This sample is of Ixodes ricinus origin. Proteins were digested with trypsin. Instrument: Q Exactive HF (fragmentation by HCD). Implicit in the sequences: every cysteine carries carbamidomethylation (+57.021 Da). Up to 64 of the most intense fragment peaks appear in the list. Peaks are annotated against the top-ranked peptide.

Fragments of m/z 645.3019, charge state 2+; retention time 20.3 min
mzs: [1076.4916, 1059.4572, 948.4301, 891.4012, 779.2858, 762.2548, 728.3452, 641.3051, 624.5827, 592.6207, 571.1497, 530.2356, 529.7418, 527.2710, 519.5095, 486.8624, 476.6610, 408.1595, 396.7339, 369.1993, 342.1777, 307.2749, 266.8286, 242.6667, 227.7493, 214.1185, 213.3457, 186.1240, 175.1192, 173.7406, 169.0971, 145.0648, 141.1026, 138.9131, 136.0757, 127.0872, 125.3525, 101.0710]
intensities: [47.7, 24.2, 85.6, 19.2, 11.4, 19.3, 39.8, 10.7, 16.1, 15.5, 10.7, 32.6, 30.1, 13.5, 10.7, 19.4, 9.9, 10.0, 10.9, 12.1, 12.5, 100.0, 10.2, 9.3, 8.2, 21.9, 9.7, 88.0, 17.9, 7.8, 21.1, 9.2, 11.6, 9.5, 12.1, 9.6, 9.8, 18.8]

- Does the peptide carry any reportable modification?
  No, none to report.

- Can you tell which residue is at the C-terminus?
  R (arginine).

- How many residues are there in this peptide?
  Number of residues: 12.

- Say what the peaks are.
  175.1192 → y1 +R
369.1993 → y3 +GH
527.2710 → y5 +SA
728.3452 → y7 +SN
891.4012 → y8 +Y
948.4301 → y9 +G
1076.4916 → y10 +Q
214.1185 → b2 +NV
342.1777 → b3 +Q
1059.4572 → y10-NH3
529.7418 → y10-H2O++
530.2356 → y10-NH3++
186.1240 → a2
101.0710 → imm Q
136.0757 → imm Y

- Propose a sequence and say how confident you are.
  NVQGYSNSAGHR
Est. probability: 0.99
Close rivals: none close